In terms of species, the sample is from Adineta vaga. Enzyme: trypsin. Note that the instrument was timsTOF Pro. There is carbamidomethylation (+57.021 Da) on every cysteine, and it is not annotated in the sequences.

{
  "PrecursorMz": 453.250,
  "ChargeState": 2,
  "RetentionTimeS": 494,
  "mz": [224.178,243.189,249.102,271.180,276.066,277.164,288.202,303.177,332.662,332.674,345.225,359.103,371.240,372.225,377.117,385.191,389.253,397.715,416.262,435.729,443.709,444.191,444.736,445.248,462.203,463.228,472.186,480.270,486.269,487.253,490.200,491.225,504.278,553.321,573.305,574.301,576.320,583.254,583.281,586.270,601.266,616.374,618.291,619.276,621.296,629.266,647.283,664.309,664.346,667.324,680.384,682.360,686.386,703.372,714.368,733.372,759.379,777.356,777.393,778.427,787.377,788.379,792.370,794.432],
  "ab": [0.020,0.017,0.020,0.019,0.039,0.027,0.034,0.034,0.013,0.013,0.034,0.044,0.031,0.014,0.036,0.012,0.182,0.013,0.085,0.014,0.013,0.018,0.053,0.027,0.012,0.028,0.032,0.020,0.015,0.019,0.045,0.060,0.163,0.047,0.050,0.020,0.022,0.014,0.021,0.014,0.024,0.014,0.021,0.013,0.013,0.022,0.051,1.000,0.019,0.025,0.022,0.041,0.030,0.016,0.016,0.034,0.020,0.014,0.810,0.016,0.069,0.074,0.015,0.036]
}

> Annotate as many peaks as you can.
y2 +IR 288.202 | y3 +T 389.253 | y4 +D 504.278 | y5 +C 664.309 | y5^2 332.662 | y6 +L 777.393 | b5 618.291 | y2-NH3 271.180 | y3-H2O 371.240 | y3-NH3 372.225 | y4-H2O 486.269 | y4-NH3 487.253 | y5-NH3 647.283 | y6-H2O 759.379 | b2-H2O 224.178 | b3-NH3 385.191 | b5-NH3 601.266 | parent-NH3^2 444.736 | int CD 276.066 | int LCDT 490.200

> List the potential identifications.
KLCDTIR
Match probability: 99%

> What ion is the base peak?
Peak at m/z 664.309, assigned y5: the last 5 residues (CDTIR), charge 1+.

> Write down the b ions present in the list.
b5.

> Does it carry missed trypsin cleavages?
No cut occurred after K1, so the count is 1.